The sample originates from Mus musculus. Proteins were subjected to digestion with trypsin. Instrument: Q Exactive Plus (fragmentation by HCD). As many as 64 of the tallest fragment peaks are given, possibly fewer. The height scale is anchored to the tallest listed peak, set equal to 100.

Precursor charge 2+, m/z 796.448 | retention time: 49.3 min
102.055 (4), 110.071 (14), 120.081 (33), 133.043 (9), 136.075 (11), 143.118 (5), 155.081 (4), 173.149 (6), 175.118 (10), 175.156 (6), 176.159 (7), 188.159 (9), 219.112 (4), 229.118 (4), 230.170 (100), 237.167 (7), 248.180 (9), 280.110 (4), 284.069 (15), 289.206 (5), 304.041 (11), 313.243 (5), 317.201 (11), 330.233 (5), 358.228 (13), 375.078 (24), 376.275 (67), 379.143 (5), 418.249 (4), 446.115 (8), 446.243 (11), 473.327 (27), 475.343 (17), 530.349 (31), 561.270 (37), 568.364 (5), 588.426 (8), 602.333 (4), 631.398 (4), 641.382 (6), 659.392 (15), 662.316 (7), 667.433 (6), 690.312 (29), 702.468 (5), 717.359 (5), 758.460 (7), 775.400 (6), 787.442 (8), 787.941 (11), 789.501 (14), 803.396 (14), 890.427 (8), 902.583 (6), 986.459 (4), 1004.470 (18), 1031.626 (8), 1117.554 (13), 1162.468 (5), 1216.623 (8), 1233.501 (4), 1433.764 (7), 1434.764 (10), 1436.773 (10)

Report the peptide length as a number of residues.
Residues: 10.

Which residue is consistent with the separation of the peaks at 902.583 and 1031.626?
Taking the difference yields 129.043, in agreement with glutamate (E), residue mass 129.043.

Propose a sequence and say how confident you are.
[TMT6plex]-SEDEISNLVK[TMT6plex]
Confidence in the match: 99%
Also possible: n/a

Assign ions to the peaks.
[(376.275, "y1 +K[TMT6plex]"), (475.343, "y2 +V"), (588.426, "y3 +L"), (702.468, "y4 +N"), (789.501, "y5 +S"), (902.583, "y6 +I"), (1031.626, "y7 +E"), (317.201, "b1 +[TMT6plex]-S"), (446.243, "b2 +E"), (561.270, "b3 +D"), (690.312, "b4 +E"), (803.396, "b5 +I"), (890.427, "b6 +S"), (1004.470, "b7 +N"), (1117.554, "b8 +L"), (1216.623, "b9 +V"), (986.459, "b7-H2O"), (289.206, "a1"), (418.249, "a2"), (662.316, "a4"), (775.400, "a5"), (787.442, "precursor-H2O++"), (787.941, "precursor-NH3++"), (102.055, "imm E"), (230.170, "whole tag")]

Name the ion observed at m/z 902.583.
The m/z 902.583 peak is y6, meaning the last 6 residues (ISNLVK), charge 1+.

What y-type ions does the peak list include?
y1, y2, y3, y4, y5, y6 and y7.

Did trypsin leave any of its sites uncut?
No site was missed.